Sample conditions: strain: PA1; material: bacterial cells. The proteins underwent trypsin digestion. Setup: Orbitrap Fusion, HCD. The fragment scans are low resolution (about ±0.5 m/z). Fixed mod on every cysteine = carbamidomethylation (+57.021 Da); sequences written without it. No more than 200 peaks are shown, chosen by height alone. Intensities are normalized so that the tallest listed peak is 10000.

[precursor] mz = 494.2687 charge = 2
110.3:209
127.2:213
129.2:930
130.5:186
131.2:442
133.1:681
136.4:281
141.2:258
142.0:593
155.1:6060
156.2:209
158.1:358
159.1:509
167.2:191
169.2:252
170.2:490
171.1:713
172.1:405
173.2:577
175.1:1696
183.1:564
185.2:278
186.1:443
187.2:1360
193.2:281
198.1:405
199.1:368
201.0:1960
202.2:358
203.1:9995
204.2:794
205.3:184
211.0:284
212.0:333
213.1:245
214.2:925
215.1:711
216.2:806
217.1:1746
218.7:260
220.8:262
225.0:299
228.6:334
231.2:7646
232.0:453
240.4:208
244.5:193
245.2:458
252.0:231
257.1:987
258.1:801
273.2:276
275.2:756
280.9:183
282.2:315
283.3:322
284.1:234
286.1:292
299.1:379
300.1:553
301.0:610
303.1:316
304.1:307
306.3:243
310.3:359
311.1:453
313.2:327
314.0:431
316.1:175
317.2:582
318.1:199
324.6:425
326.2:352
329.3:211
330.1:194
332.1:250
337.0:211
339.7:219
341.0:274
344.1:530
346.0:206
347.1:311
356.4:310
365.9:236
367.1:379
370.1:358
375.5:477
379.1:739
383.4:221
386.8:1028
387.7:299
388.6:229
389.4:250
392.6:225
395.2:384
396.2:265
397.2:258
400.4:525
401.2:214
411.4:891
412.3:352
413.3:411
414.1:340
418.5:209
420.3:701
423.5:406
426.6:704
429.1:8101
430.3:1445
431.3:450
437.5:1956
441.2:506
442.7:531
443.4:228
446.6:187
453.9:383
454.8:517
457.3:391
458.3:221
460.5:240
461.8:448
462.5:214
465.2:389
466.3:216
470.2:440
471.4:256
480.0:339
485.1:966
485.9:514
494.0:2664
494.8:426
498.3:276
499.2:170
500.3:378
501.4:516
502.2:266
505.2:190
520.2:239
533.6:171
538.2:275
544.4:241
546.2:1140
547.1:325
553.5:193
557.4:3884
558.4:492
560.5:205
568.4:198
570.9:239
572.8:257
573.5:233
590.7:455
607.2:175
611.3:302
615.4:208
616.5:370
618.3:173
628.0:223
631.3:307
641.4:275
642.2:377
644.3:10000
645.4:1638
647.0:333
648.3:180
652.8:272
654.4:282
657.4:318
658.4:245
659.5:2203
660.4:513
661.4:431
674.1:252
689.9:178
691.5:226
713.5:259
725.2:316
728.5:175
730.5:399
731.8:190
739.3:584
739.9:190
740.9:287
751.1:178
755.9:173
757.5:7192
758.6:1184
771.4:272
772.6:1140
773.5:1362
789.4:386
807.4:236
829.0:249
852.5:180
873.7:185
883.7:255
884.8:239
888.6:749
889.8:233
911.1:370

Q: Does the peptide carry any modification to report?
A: No.

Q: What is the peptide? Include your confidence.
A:
  VMISGAPGAGK 99%

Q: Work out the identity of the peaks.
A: 644.3 is y8, 203.1 is a2, 429.1 is y5, 231.2 is b2, 757.5 is y9, 557.4 is y7, 645.4 is y8 isotope, 430.3 is y5 isotope, 187.2 is y2-NH3, 758.6 is y9 isotope, 257.1 is y3-H2O, 129.2 is y1-H2O, 275.2 is y3, 558.4 is y7 isotope, 713.5 is b8